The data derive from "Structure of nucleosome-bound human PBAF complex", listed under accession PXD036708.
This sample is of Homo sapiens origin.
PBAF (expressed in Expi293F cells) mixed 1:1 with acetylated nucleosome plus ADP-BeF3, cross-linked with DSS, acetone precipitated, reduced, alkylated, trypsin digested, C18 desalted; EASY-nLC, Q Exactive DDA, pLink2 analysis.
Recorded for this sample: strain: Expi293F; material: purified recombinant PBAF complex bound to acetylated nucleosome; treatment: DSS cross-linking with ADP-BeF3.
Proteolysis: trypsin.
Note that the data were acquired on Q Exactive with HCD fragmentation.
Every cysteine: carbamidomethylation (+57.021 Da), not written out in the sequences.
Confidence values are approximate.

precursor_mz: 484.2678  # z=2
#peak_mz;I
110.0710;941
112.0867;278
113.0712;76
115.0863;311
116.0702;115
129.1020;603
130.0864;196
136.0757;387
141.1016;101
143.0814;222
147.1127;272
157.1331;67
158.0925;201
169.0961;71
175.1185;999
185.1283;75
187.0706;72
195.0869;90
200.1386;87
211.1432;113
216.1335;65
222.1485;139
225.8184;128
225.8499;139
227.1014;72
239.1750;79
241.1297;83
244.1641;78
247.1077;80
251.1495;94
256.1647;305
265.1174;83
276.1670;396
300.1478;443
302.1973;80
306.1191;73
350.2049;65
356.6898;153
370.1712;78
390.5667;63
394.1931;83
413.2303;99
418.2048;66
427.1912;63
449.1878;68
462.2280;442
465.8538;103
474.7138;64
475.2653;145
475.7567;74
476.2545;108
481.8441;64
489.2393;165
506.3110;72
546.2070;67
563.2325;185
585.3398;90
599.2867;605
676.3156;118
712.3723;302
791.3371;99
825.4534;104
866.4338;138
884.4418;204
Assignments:
| m/z | ion |
|---|---|
| 175.12 | y1 |
| 276.17 | y2 |
| 462.23 | y4 |
| 599.29 | y5 |
| 300.15 | y5++ |
| 712.37 | y6 |
| 356.69 | y6++ |
| 825.45 | y7 |
| 413.23 | y7++ |
| 143.08 | b2 |
| 256.16 | b3 |
| 506.31 | b5 |
| 158.09 | y1-NH3 |
| 115.09 | a2 |
| 475.27 | parent-H2O++ |
| 475.76 | parent-NH3++ |
| 157.13 | int AL-CO |
| 185.13 | int AL |
| 187.07 | int GE |
| 195.09 | int HG |
| 251.15 | int LH |
| 110.07 | immonium H |
| 112.09 | immonium R-NH3 |
Best match: AALLHGETR
P(correct): 0.99
Modified residues: none; Precursor error: -3.7 ppm; Intensity explained: 56%; Bond coverage: 6 of 8; From protein: Ribonuclease P protein subunit p30 (RPP30, P78346); Organism: Homo sapiens; Residues the ladder does not order: G6-E7